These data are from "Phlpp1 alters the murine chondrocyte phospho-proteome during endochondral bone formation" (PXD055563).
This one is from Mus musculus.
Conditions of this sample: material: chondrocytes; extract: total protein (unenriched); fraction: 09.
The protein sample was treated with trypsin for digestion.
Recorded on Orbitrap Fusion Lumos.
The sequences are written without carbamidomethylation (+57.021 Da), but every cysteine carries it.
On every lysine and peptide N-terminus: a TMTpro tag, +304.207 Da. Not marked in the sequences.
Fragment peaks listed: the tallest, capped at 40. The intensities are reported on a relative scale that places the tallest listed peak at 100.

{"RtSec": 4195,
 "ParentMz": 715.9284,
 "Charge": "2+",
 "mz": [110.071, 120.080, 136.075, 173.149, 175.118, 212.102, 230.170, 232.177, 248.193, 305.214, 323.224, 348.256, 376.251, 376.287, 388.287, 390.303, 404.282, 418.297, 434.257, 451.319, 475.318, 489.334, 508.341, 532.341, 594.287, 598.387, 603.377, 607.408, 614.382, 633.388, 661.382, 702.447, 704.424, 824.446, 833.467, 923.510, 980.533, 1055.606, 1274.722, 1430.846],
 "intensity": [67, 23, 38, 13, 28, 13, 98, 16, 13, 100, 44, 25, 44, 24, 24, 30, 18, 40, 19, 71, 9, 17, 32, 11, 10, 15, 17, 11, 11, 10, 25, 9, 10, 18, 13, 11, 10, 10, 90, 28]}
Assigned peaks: y1 +K = 451.32, y2 +G = 508.34, y3 +V = 607.41, b1 +I = 418.30, b2 +N = 532.34, b3 +E = 661.38, b4 +Y = 824.45, b5 +V = 923.51, b6 +G = 980.53, a1 = 390.30, a3 = 633.39, prec = 1430.85, imm(Y) = 136.08, tag ion = 305.21
Putative peptide: INEYVGK
Estimated probability: 98%
Competing matches: none in contention
PTMs: only the fixed ones
Calculated mass: 1429.8426 Da
Error: -0.3 ppm
Bond coverage: 6 of 6
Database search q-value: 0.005